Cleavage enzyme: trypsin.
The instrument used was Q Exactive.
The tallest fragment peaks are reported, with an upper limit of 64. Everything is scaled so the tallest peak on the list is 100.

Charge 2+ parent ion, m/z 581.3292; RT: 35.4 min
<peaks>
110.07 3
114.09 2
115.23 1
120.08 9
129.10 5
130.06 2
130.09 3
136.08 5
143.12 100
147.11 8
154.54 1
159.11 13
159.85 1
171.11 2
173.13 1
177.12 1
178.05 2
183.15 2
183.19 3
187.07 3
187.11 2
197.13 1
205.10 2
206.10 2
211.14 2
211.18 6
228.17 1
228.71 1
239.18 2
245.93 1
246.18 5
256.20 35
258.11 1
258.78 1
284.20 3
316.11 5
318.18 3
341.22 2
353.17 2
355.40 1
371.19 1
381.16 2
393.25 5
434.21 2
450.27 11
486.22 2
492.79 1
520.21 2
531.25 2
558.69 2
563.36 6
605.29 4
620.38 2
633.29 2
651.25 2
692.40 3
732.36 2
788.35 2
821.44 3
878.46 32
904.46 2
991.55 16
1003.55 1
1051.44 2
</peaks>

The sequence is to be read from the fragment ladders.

The precursor ion (m/z 581.3292, charge 2+) has a neutral mass of 1160.644 Da.

Stepping through the y ions from the C-terminus, beginning from water plus a proton (19.018):
y1 147.11: +128.09 = K
y2 246.18: +99.07 = V
y3 393.25: +147.07 = F
y4 450.27: +57.02 = G
y5 563.36: +113.09 = L/I
y6 692.40: +129.04 = E
y7 821.44: +129.04 = E
y8 878.46: +57.02 = G
y9 991.55: +113.09 = L/I
Spacing between the final y ion and MH+: 170.10 = L/I with the terminal +57.02

b ions in order from the N-terminus, measured from a proton (1.007):
b1 171.11: +170.10 = L/I with the terminal +57.02
b2 284.20: +113.09 = L/I
b3 341.22: +57.02 = G

[Carbamidomethyl]-ILGEELGFVK, calculated mass 1160.644 Da, is the peptide that was matched. The mass differences alone cannot distinguish L from I.

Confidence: highly likely
Labelled peaks: y1 (147.11), y2 (246.18), y3 (393.25), y4 (450.27), y5 (563.36), y6 (692.40), y7 (821.44), y8 (878.46), y9 (991.55), b1 (171.11), b2 (284.20), b3 (341.22), y1-H2O (129.10), y1-NH3 (130.09), y2-H2O (228.17), a1 (143.12), a2 (256.20), internal GE (187.07), internal GF (205.10), internal GEE (316.11), internal LGF (318.18), imm(F) (120.08)